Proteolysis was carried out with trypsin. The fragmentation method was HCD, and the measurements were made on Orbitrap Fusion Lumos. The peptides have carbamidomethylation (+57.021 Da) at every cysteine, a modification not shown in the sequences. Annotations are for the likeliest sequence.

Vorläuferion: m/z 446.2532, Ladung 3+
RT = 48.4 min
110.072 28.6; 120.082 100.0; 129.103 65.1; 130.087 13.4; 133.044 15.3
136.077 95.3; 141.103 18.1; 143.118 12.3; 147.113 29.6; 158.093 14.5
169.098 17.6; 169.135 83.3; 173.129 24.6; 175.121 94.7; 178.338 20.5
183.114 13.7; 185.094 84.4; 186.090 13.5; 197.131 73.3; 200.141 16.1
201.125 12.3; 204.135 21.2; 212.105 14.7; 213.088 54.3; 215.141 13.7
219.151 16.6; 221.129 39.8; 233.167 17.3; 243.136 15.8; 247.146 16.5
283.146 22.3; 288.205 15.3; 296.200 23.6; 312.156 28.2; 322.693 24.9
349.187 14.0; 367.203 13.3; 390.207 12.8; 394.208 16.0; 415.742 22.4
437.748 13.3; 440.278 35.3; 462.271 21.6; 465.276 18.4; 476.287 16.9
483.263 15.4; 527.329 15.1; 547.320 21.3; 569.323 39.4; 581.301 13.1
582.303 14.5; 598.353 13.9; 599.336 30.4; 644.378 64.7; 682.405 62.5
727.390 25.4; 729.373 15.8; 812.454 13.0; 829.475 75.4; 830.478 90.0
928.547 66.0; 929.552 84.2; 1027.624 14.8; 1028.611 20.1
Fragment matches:
| m/z | ion |
|---|---|
| 175.121 | y1 +R |
| 440.278 | y3 +HK |
| 569.323 | y4 +E |
| 682.405 | y5 +L |
| 829.475 | y6 +F |
| 928.547 | y7 +V |
| 1027.624 | y8 +V |
| 213.088 | b2 +PD |
| 158.093 | y1-NH3 |
| 812.454 | y6-NH3 |
| 185.094 | a2 |
| 296.200 | internal PVV |
| 312.156 | internal DPV |
| 390.207 | internal FLE |
| 110.072 | imm. H |
| 120.082 | imm. F |
Leading candidate: PDPVVFLEHKR
Probability: 99%
Mods: none; Elemental formula: C62H97N17O16; Precursor error: +5.9 ppm; Precursor neutral mass: 1335.738 Da; Termini: one end was not made by the enzyme